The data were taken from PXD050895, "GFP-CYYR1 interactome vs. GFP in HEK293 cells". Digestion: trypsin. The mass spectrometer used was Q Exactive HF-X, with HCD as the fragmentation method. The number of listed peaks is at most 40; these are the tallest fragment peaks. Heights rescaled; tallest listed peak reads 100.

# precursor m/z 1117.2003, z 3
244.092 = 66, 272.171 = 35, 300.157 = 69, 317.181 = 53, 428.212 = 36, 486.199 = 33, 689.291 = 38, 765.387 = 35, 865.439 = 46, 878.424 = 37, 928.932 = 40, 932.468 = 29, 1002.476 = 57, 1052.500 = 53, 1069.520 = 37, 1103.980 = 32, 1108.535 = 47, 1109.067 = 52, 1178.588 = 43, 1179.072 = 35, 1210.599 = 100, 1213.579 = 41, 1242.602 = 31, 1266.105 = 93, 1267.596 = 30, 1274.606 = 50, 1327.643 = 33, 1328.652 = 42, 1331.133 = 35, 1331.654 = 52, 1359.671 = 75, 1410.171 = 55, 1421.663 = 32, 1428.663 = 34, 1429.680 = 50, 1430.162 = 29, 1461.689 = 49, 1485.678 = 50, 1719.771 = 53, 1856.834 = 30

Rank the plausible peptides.
LADQCTGLQGFLVFHSFGGGTGSGFTSLLM(ox)ER - 99%

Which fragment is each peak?
244.092 internal-DQ, 300.157 b3, 428.212 b4, 689.291 b7, 865.439 y7, 928.932 y18++, 1002.476 y19++, 1052.500 y9-NH3, 1069.520 y9, 1108.535 y21++, 1178.588 y23-CH4SO++, 1210.599 y23++, 1213.579 y11, 1242.602 y24-CH4SO++, 1266.105 y24-NH3++, 1274.606 y24++, 1328.652 b13-H2O, 1331.133 y25++, 1359.671 y26++, 1410.171 y27++, 1428.663 y14, 1461.689 y28++, 1485.678 y15, 1719.771 y17, 1856.834 y18

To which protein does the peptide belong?
Tubulin alpha-1A chain (TUBA1A, Q71U36), residues 125 to 156; it is shared, with other genes numbering 2.

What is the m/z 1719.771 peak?
That peak, m/z 1719.771, is y17: the last 17 residues (SFGGGTGSGFTSLLMER), charge 1+.

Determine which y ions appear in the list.
y7, y9, y11, y14, y15, y17, y18, y19, y21, y23, y24, y25, y26, y27 and y28.

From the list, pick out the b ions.
b3, b4 and b7.